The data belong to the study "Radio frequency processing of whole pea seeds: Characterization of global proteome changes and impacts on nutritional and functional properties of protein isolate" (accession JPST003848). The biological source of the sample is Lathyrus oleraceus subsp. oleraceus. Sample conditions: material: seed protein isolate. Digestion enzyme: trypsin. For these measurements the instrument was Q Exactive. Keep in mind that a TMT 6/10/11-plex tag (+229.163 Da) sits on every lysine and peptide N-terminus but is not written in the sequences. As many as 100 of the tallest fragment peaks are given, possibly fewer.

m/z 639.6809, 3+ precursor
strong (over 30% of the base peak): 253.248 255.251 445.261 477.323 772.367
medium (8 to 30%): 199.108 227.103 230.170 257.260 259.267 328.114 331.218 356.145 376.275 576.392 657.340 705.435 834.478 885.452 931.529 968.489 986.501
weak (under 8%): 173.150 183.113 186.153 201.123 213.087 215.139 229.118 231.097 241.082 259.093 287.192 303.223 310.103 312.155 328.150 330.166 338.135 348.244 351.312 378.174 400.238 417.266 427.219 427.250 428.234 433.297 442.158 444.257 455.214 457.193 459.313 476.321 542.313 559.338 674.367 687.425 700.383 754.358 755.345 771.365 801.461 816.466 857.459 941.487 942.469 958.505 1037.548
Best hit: TNPDDLTPEEVTK
Reliability: almost certain, 99%
Elemental formula: C77[13C]8H139N17[15N]2O30 | Theoretical neutral mass: 1916.0144 Da | Explained intensity: 79% | Neutral mass: 1916.021 Da
Assigned peaks:
183.11 internal VT-H2O
199.11 internal TP
201.12 internal VT
213.09 internal PD
215.14 internal LT
227.10 internal PE
229.12 internal DL
230.17 tag ion
231.10 internal EE-CO
241.08 internal EE-H2O
259.09 internal EE
303.22 a1+
312.16 internal DLT-H2O
328.11 internal PDD
328.15 internal TPE
330.17 internal DLT
331.22 b1+
338.14 internal PEE-H2O
356.15 internal PEE
376.28 y1+
417.27 a2+
427.22 internal DLTP
427.25 b2-H2O+
428.23 b2-NH3+
442.16 internal NPDD
445.26 b2+
455.21 internal PEEV
457.19 internal TPEE
459.31 y2-H2O+
477.32 y2+
542.31 b3+
576.39 y3+
657.34 b4+
687.43 y4-H2O+
705.44 y4+
754.36 b5-H2O+
755.35 b5-NH3+
772.37 b5+
816.47 y5-H2O+
834.48 y5+
857.46 a6+
885.45 b6+
931.53 y6+
958.51 a7+
968.49 b7-H2O+
986.50 b7+